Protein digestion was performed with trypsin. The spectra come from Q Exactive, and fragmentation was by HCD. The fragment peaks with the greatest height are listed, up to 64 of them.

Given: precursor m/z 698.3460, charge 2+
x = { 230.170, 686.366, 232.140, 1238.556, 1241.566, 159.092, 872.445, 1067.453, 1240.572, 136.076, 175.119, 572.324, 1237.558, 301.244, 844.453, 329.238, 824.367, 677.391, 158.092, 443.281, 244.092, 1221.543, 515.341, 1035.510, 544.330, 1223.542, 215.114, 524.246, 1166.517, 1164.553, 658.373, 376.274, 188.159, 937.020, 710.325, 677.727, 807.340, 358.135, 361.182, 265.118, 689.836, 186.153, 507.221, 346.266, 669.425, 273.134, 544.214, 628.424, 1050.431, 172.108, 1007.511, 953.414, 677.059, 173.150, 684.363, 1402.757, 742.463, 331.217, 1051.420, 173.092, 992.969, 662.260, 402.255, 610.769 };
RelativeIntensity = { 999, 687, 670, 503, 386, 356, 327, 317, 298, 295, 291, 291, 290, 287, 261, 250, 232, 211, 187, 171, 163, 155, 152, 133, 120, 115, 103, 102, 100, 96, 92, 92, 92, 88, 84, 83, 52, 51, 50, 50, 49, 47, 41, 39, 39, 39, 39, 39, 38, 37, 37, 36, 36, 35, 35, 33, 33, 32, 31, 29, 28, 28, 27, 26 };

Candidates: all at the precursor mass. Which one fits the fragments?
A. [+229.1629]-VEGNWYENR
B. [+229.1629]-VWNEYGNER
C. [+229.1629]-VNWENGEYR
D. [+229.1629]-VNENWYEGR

(D)
Count of matched b and y ions: 3 for A, 3 for B, 7 for C and 15 for D.

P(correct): 0.99
Peak identities: imm. Y (136.08); y1-NH3 (158.09); imm. W (159.09); y1 (175.12); y2-NH3 (215.11); whole tag (230.17); y2 (232.14); int. NE (244.09); a1 (301.24); b1 (329.24); int. NEN (358.14); y3 (361.18); b2 (443.28); y4-NH3 (507.22); y4 (524.25); int. NENW (544.21); a3 (544.33); b3 (572.32); a4 (658.37); b4 (686.37); prec-NH3^2+ (689.84); y5 (710.33); y6-NH3 (807.34); y6 (824.37); a5 (844.45); b5 (872.45); y7 (953.41); a6 (1007.51); b6 (1035.51); y8-NH3 (1050.43); y8 (1067.45); b7 (1164.55)